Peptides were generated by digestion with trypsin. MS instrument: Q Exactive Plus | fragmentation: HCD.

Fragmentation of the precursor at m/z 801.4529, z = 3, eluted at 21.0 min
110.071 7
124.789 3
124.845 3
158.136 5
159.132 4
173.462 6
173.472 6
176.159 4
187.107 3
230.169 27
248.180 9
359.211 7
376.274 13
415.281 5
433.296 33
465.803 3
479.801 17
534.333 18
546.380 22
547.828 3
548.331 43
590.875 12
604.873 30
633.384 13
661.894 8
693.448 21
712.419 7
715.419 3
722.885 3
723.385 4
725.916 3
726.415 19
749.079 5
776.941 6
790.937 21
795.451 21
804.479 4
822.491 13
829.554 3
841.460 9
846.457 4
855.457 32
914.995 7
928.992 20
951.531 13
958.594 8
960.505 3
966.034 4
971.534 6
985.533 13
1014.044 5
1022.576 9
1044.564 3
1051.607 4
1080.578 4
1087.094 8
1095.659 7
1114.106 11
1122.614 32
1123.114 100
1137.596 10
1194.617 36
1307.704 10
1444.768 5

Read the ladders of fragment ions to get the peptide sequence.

The precursor appears at m/z 801.4529 with charge 3+; its neutral mass is 2401.337 Da.

Here is the y series, read from the C-terminus and starting from water plus a proton (19.018):
y1 376.274: +357.256 = K(+229.16)
y2 433.296: +57.022 = G
y3 546.380: +113.084 = L/I
y4 693.448: +147.068 = F
y5 822.491: +129.043 = E
y6 951.531: +129.040 = E
y7 1080.578: +129.047 = E
y8 1137.596: +57.018 = G
y9 1194.617: +57.021 = G
y10 1307.704: +113.087 = L/I
y11 1444.768: +137.064 = H
End of the y ladder to MH+: 957.58 = a gap of unknown composition

Reading the b ions from the N-terminus, with a proton (1.007) as the start:
b1 359.211: +358.204 = E with the terminal +229.16
b3 829.554: +470.343 = a gap, perhaps K(+229.16) + L/I
b4 958.594: +129.040 = E
b5 1095.659: +137.065 = H

The steps fix [TMT6plex]-E<gap 470.343>EHLGGEEEFLGK[TMT6plex], where a mass stands for residues that they leave open. I and L are not distinguished.

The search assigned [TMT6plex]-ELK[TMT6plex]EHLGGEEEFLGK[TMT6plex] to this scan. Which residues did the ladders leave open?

LK[TMT6plex] weighs 470.342, for the gap of 470.343.
Peptide mass: 2401.346 Da (calculated).

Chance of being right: 99%
Peak labels:
- 110.071: H immonium
- 230.169: intact tag
- 359.211: b1
- 376.274: y1
- 415.281: b3++
- 433.296: y2
- 479.801: b4++
- 546.380: y3
- 548.331: b5++
- 604.873: b6++
- 633.384: b7++
- 661.894: b8++
- 693.448: y4
- 722.885: y11++
- 723.385: y11++ iso1
- 726.415: b9++
- 790.937: b10++
- 795.451: precursor-H2O+++
- 804.479: y5-H2O
- 822.491: y5
- 829.554: b3
- 846.457: b11-H2O++
- 855.457: b11++
- 928.992: b12++
- 951.531: y6
- 958.594: b4
- 966.034: y13++
- 985.533: b13++
- 1014.044: b14++
- 1022.576: y14++
- 1080.578: y7
- 1095.659: b5
- 1137.596: y8
- 1194.617: y9
- 1307.704: y10
- 1444.768: y11